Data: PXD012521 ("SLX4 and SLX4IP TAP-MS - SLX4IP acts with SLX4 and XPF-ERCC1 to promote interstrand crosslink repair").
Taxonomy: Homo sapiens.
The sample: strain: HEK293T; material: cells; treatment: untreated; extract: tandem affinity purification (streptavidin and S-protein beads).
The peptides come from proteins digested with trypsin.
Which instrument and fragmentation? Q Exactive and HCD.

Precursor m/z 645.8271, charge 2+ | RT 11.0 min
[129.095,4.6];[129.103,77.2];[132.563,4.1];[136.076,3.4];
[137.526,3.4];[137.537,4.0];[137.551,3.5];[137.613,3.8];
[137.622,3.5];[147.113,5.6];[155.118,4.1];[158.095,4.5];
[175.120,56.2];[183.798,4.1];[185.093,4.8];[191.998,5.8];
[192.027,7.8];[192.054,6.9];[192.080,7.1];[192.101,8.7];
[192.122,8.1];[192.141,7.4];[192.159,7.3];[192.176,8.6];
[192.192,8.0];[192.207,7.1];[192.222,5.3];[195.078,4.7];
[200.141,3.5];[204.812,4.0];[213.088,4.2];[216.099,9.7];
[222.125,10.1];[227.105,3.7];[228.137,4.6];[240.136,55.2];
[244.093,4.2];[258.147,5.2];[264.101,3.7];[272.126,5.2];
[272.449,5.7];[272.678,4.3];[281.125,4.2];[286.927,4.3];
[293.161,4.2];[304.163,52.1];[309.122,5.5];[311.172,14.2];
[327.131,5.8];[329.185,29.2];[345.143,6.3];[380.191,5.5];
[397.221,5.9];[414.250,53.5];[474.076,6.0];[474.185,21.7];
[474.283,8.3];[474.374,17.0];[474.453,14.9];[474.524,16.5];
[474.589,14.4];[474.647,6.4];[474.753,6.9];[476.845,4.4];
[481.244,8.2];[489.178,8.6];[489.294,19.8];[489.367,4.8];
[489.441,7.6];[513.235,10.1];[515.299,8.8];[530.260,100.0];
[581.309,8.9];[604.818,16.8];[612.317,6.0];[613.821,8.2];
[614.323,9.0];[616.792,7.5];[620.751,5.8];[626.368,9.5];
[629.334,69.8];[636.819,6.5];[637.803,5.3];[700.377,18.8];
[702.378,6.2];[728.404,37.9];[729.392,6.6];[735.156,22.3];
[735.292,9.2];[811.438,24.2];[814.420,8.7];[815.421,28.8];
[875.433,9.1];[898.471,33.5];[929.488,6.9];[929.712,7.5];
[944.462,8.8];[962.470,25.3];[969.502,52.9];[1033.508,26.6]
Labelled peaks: 175.120 is y1, 304.163 is y2, 530.260 is y4, 629.334 is y5, 728.404 is y6, 875.433 is y7, 962.470 is y8, 1033.508 is y9, 581.309 is y10^2+, 258.147 is b2, 329.185 is b3, 158.095 is y1-NH3, 513.235 is y4-NH3, 811.438 is y7-CH4SO, 898.471 is y8-CH4SO, 944.462 is y8-H2O, 969.502 is y9-CH4SO, 240.136 is b2-H2O, 311.172 is b3-H2O, 636.819 is precursor-H2O^2+
Top candidate: EKASM(ox)VVPEER
Reliability: 99%
Modified residues: oxidation on M5
Formula: C53H91N15O20S
Mass error: +8.6 ppm
Intensity explained: 46%
Bonds covered: 9 of 10
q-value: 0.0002
Protein match: DNA repair endonuclease XPF (ERCC4, Q92889)